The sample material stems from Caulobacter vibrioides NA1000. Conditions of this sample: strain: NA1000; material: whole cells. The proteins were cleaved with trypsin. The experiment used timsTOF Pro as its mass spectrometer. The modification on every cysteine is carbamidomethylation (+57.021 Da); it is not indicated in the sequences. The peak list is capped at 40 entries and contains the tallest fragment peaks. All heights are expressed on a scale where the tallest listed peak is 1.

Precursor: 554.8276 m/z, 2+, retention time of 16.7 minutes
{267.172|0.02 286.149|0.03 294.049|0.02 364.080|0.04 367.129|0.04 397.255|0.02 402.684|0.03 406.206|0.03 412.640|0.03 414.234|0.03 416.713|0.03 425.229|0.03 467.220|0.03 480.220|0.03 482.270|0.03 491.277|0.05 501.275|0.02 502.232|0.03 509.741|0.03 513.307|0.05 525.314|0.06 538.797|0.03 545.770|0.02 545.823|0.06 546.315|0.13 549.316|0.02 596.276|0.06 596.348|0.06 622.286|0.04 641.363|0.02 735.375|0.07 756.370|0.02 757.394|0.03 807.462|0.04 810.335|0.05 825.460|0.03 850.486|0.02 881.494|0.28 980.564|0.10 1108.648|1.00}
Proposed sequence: KVGEVAGAHLK
ID confidence: 99%
Mods: none; Molecular formula: C49H85N15O14; Theoretical neutral mass: 1107.6400 Da; Precursor mass error: +0.5 ppm; Intensity explained: 69%; Backbone bonds with an ion: 8 of 10; From protein: NAD-dependent benzaldehyde dehydrogenase II (CCNA_02480, A0A0H3C9W2); Residues: 239-249; Taxon: Caulobacter vibrioides; Observed mass: 1107.641 Da
Annotation: [(1108.648, "precursor"), (881.494, "y_9"), (546.315, "precursor-NH3(2+)"), (980.564, "y_10"), (596.348, "y_6"), (525.314, "y_5"), (545.823, "precursor-H2O(2+)"), (513.307, "b_5"), (482.270, "y_10-NH3(2+)"), (425.229, "b_9(2+)"), (414.234, "b_4"), (416.713, "b_9-NH3(2+)"), (641.363, "b_7"), (397.255, "y_3")]